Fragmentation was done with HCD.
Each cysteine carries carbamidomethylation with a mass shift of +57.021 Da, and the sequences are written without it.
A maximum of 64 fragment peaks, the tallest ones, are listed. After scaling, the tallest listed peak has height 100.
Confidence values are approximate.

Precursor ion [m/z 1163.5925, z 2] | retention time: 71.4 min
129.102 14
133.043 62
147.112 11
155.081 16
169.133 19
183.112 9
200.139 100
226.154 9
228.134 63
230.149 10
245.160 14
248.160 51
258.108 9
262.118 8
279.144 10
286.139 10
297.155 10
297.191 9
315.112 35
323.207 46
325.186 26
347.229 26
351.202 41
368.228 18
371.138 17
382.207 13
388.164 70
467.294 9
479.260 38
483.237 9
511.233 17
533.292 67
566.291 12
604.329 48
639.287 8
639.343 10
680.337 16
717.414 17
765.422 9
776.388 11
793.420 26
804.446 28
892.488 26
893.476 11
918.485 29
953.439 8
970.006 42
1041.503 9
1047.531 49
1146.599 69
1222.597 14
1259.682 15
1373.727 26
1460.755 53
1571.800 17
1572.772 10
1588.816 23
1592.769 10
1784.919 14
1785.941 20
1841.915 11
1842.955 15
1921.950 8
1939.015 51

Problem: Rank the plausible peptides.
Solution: NICPGPVQSNIVENSLAGEVTK
Estimated confidence: almost certain

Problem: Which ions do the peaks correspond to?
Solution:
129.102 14 y1-18
133.043 62 imm C(cam)
147.112 11 y1
155.081 16 internal-PG
169.133 19 unknown
183.112 9 unknown
200.139 100 a2
226.154 9 unknown
228.134 63 b2
230.149 10 y2-18
245.160 14 unknown
248.160 51 y2
258.108 9 internal-AGE
262.118 8 unknown
279.144 10 unknown
286.139 10 internal-GEV
297.155 10 unknown
297.191 9 unknown
315.112 35 internal-CPG
323.207 46 unknown
325.186 26 internal-PVQ
347.229 26 y3
351.202 41 internal-PGPV
368.228 18 unknown
371.138 17 b3-17
382.207 13 internal-GPVQ
388.164 70 b3
467.294 9 unknown
479.260 38 internal-PGPVQ
483.237 9 unknown
511.233 17 unknown
533.292 67 y5
566.291 12 internal-PGPVQS
604.329 48 y6
639.287 8 b6
639.343 10 internal-PVQSNI
680.337 16 unknown
717.414 17 y7
765.422 9 unknown
776.388 11 unknown
793.420 26 unknown
804.446 28 y8
892.488 26 unknown
893.476 11 unknown
918.485 29 y9
953.439 8 unknown
970.006 42 y19^2
1041.503 9 y20-17^2
1047.531 49 y10
1146.599 69 y11
1222.597 14 unknown
1259.682 15 y12
1373.727 26 y13
1460.755 53 y14
1571.800 17 y15-17
1572.772 10 unknown
1588.816 23 y15
1592.769 10 unknown
1784.919 14 unknown
1785.941 20 unknown
1841.915 11 unknown
1842.955 15 unknown
1921.950 8 unknown
1939.015 51 y19

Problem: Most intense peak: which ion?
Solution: m/z 200.139 is assigned as a2, that is, the first 2 residues (NI), charge 1+, minus CO.